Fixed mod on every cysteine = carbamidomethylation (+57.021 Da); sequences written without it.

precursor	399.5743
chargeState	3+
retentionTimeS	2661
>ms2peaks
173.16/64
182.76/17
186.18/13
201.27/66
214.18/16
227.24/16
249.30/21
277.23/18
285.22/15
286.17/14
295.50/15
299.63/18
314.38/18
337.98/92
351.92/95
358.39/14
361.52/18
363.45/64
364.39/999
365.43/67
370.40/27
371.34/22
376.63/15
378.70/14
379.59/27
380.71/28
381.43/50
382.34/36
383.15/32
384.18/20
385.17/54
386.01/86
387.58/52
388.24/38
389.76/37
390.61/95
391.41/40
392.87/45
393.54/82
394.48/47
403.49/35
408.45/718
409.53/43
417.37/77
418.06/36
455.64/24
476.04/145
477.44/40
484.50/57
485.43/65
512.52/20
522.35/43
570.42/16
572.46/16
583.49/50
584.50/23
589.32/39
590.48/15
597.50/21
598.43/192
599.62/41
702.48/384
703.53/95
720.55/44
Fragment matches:
* 364.39 = y(3) +PNK(+6.02)
* 477.44 = y(4) +I
* 720.55 = b(6)
* 417.37 = b(7)^2 +I
* 702.48 = b(6)-18
* 351.92 = b(6)-18^2
* 408.45 = b(7)-18^2
* 393.54 = precursor-18^3
* 365.43 = y(3) 13C
* 703.53 = b(6)-18 13C
Ranking:
* ELHINLIPNK(+6.02) (0.80)
* other (0.20)

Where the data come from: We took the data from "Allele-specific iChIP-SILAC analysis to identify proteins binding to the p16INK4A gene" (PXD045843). Species of origin: Homo sapiens. Conditions of this sample: strain: HCT116; material: cells; treatment: anti-FLAG immunoprecipitation (iChIP of p16INK4A locus). Peptides were produced with trypsin as the protease. Acquisition: CID on LTQ Orbitrap Velos. MS2 resolution: low (0.5 m/z tolerance).